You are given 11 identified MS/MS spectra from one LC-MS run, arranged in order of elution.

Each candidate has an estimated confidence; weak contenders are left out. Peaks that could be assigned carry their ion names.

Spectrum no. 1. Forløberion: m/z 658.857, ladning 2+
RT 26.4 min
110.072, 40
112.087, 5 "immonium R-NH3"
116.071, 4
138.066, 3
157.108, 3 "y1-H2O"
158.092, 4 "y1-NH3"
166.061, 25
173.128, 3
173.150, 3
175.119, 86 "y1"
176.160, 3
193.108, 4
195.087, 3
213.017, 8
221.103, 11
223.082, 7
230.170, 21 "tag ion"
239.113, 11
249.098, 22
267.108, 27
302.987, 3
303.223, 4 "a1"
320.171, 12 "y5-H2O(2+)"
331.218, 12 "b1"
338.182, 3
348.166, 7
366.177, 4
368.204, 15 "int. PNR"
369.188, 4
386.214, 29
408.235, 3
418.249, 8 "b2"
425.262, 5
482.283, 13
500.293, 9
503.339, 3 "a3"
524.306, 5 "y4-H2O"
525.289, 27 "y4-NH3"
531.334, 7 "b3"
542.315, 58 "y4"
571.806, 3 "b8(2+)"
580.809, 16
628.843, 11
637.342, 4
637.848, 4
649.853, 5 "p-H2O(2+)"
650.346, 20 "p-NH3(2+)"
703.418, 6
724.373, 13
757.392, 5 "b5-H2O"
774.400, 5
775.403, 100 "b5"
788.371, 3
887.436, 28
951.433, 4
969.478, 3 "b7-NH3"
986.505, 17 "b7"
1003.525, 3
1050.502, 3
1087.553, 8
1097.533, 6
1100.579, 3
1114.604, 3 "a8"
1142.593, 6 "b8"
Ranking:
- (+229.16)-TSLEDPNRR, probability 0.99
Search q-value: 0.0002; Protein: Phosphorylase b kinase regulatory subunit (PHKB, F7CHY6); Residues: 349-357

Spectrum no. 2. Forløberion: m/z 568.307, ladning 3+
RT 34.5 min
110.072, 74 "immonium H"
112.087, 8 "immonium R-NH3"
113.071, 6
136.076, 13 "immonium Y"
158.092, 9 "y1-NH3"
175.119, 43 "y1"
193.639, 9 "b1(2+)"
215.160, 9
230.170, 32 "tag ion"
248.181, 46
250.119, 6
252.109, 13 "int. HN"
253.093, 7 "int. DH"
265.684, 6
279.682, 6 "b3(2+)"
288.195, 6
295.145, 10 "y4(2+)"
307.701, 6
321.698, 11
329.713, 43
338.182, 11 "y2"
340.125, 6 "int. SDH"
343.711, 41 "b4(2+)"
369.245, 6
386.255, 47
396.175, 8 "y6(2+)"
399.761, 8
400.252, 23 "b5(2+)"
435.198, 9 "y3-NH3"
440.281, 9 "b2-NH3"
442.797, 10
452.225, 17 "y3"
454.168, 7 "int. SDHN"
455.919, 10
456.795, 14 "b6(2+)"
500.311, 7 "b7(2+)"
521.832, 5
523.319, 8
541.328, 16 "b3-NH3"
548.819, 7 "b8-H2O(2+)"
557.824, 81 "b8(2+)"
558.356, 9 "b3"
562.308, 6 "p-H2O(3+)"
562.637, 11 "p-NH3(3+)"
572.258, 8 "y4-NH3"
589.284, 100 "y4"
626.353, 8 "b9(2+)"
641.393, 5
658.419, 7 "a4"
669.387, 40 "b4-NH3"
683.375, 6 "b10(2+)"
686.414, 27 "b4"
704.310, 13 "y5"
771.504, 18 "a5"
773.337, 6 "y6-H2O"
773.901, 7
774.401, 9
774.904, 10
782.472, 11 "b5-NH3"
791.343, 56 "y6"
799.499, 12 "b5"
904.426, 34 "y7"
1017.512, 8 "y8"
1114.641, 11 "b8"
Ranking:
- (+229.16)-RATQILSDHNYR, probability 0.99
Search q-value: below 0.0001; Protein: Nebulin (NEB, F6U1P4); Residues: 2676-2687

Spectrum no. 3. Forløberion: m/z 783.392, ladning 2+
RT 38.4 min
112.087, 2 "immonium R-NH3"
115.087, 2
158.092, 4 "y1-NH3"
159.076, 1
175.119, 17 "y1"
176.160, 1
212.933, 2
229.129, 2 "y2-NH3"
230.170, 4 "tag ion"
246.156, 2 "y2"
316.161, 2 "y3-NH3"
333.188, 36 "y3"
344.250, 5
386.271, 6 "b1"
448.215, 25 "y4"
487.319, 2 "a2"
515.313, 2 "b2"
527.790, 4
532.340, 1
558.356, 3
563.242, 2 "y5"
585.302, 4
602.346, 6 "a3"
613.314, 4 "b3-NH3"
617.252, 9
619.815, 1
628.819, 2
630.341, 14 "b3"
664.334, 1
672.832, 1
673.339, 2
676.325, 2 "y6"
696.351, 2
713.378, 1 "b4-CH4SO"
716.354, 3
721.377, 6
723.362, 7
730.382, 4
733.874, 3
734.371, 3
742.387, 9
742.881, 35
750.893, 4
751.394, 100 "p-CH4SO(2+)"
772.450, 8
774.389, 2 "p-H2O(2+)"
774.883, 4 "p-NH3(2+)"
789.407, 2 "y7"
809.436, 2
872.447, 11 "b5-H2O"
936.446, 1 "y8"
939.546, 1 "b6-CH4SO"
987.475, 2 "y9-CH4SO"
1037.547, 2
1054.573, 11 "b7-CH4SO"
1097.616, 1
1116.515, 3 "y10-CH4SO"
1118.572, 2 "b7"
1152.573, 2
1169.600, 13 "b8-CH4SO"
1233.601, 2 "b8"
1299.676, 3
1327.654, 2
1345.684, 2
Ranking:
- (+229.16)-REDM(+15.99)ILDDSAR, probability 0.99
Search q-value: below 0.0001; Protein: Calcium-transporting ATPase (ATP2A1, A0A5F5PZQ9); Residues: 572-582

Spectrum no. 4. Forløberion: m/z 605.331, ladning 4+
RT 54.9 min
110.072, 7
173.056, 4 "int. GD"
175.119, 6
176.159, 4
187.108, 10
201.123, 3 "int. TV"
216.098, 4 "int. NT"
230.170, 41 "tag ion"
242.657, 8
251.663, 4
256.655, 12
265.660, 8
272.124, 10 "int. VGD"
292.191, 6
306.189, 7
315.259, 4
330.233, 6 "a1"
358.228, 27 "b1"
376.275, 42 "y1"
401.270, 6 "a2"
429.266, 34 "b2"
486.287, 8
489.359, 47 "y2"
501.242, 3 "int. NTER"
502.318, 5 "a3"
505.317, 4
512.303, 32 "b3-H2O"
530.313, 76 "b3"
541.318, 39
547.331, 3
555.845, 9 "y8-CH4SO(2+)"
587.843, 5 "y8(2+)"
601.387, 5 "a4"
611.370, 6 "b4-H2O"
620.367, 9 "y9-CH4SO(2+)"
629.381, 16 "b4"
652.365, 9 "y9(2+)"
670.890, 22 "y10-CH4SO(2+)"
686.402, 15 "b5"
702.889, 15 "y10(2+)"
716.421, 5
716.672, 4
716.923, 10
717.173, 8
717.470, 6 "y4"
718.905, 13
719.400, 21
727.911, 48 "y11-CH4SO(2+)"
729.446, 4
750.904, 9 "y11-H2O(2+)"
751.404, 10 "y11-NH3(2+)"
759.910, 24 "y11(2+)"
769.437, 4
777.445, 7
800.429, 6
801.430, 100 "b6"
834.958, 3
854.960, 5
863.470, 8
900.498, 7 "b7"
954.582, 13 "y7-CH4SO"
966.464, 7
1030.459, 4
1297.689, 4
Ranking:
- (+229.16)-QATVGDVNTERPGM(+15.99)LDLK(+229.16), probability 0.99
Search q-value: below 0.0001; Protein: Acyl-CoA-binding protein (DBI, A0A5F5PJZ0); Residues: 95-112

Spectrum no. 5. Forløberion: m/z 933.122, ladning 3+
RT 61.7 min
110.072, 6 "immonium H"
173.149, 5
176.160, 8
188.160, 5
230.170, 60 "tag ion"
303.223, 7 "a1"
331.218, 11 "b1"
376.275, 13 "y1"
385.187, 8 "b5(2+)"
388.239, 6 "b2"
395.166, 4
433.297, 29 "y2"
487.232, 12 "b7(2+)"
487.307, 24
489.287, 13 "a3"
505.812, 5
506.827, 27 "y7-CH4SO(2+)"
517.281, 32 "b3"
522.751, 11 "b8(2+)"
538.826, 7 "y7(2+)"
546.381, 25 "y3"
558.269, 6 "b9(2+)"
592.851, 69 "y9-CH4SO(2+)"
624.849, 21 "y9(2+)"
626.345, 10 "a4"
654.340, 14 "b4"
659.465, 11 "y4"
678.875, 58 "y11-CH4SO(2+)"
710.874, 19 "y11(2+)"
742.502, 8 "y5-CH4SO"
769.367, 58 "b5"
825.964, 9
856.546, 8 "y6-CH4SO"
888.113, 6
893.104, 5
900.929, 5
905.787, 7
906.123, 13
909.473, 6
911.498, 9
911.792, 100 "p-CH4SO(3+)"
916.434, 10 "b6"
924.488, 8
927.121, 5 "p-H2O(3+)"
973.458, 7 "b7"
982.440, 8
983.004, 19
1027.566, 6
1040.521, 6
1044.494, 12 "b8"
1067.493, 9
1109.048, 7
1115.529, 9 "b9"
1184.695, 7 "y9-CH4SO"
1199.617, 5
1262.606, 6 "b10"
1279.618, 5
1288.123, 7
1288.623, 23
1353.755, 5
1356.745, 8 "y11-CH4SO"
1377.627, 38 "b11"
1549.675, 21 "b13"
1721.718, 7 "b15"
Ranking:
- (+229.16)-TGEHDFGAAFDGDGDRNM(+15.99)ILGK(+229.16), probability 0.99
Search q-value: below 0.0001; Protein: Phosphoglucomutase-1 (PGM1, F6X8Q2); Residues: 278-299

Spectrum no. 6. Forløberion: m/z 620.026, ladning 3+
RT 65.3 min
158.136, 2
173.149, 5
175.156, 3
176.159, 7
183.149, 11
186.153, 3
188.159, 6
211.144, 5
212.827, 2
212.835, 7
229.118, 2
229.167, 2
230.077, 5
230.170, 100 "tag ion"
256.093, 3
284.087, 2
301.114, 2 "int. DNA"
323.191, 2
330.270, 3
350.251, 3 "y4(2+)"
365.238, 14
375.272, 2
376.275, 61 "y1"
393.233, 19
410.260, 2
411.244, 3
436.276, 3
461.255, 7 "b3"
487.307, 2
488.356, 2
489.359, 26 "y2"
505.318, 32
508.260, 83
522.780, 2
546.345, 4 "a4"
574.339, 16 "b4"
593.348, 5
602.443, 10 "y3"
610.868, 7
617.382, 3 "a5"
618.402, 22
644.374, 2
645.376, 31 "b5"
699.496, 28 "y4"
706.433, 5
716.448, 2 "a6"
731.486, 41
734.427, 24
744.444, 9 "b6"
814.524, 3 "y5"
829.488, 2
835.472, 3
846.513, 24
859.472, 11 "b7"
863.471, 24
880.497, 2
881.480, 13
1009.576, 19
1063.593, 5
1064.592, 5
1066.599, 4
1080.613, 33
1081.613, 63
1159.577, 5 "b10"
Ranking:
- (+229.16)-SGSLAVDNADPILK(+229.16), probability 0.99
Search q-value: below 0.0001; Protein: Glycogen debranching enzyme (AGL, A8BQB4); Residues: 877-890

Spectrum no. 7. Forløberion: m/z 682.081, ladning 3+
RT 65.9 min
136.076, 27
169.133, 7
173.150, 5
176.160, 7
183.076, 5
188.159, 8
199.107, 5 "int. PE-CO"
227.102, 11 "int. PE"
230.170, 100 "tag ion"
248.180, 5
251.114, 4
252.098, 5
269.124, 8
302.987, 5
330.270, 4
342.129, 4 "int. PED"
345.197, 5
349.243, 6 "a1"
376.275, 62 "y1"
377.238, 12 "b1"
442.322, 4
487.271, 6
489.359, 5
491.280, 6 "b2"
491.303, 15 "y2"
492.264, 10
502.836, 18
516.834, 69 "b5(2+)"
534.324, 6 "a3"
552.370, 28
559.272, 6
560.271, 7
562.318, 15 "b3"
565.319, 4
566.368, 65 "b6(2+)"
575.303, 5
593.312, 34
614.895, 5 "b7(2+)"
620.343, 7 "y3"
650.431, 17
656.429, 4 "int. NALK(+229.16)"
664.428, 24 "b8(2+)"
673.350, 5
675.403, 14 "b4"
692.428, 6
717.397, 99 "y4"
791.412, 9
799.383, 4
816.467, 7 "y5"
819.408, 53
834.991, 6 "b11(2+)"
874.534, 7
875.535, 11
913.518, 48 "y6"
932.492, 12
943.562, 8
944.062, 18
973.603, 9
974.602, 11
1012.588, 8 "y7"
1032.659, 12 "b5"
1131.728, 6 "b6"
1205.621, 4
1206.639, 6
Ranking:
- (+229.16)-FNALK(+229.16)VPVPEDK(+229.16), probability 0.99
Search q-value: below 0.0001; Protein: ATP synthase peripheral stalk subunit d (ATP5PD, A0A9L0TAI0); Residues: 112-123

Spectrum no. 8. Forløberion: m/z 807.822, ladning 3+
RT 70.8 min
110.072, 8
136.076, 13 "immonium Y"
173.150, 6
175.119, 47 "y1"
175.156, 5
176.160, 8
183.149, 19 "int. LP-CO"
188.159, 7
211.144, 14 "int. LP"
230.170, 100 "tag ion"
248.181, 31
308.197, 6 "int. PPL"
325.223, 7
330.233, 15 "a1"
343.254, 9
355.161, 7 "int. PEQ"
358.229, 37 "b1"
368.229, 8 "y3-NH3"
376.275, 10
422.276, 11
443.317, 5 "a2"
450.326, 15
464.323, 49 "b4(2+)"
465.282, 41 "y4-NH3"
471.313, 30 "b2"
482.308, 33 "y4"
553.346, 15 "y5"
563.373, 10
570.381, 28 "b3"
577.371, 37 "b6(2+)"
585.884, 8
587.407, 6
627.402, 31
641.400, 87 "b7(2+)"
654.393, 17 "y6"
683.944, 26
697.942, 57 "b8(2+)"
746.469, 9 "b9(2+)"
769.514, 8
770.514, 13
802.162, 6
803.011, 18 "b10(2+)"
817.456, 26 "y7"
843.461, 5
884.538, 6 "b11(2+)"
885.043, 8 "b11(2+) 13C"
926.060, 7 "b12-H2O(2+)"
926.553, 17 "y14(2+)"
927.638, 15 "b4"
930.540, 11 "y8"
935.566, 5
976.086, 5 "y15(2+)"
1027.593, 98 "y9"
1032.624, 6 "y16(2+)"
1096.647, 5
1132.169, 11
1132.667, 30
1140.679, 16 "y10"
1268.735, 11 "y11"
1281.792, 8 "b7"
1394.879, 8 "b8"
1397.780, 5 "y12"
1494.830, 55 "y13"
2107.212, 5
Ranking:
- (+229.16)-QLVK(+229.16)PEQLPIYTAPPLR, probability 0.99
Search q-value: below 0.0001

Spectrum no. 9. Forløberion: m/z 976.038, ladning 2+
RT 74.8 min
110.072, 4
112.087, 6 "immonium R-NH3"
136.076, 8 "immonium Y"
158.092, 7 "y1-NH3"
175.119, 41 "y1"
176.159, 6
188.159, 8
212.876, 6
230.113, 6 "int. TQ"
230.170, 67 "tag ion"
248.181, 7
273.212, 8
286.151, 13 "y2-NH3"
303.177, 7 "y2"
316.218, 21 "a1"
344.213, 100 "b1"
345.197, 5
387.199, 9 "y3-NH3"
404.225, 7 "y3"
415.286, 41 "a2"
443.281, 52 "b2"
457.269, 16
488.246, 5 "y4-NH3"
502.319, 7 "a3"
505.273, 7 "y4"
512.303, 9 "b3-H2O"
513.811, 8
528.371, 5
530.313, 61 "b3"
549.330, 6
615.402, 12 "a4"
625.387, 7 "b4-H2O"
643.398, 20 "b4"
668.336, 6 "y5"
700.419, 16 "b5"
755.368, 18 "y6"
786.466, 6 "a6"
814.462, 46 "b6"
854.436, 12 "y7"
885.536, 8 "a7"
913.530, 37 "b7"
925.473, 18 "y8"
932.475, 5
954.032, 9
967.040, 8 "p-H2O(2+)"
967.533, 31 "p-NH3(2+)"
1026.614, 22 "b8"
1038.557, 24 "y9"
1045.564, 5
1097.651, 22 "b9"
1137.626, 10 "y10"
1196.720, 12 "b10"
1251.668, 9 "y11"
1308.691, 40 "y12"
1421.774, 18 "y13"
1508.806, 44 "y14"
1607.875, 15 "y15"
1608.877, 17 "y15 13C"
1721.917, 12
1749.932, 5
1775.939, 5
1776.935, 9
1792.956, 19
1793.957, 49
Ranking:
- (+229.16)-NVSLGNVLAVSYTTQR, probability 0.99
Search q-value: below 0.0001; Protein: Dipeptidyl peptidase 3 (DPP3, F6TNY4); Residues: 406-421

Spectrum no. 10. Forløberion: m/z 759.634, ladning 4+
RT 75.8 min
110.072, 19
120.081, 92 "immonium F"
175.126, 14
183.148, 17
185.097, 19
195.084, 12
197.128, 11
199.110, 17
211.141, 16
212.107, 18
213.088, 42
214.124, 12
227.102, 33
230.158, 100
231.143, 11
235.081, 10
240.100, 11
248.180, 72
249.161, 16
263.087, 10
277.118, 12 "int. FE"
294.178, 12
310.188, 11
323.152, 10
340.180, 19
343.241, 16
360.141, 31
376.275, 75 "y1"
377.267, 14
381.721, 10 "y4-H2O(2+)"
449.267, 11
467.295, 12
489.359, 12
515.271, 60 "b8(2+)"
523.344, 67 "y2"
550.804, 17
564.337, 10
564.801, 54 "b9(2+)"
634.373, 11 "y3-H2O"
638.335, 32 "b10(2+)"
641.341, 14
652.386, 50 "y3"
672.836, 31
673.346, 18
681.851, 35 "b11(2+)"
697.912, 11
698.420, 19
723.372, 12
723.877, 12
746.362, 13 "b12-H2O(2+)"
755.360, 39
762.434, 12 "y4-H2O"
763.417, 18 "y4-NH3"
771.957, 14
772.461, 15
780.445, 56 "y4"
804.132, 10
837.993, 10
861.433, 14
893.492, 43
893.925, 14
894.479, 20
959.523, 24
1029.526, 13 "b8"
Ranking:
- (+229.16)-RAEGANSNVFSM(+15.99)FEQTQIQEFK(+229.16), probability 0.90
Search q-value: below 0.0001; Protein: Myosin light chain 2 (MYL2, A0A3Q2HCS5); Residues: 9-30

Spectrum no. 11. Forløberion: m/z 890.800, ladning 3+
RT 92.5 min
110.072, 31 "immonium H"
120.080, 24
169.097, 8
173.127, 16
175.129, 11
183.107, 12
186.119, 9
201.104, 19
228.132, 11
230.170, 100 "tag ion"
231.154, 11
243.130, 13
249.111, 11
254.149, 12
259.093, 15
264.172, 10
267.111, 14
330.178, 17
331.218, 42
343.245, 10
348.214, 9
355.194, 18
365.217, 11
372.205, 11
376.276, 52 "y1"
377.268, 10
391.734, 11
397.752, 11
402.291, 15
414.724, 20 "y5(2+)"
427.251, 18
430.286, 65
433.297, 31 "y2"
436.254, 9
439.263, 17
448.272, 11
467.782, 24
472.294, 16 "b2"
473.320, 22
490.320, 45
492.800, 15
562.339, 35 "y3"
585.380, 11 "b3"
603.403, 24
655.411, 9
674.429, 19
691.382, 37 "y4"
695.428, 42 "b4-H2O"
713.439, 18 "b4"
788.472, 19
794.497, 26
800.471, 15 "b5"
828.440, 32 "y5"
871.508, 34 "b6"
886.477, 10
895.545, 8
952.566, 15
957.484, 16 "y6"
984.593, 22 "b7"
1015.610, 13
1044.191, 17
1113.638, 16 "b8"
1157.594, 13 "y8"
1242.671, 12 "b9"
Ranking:
- (+229.16)-LELQSALEEAEASLEHEEGK(+229.16), probability 0.99
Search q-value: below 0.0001

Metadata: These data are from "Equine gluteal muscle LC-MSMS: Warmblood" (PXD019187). Source organism: Equus caballus. The sample: strain: Warmblood; material: gluteus medius muscle; mixed groups: myofibrillar myopathy and control horses in one TMT10 set; extract: RIPA buffer protein extract, tryptic peptides. The peptides come from proteins digested with trypsin. Instrument = Q Exactive HF.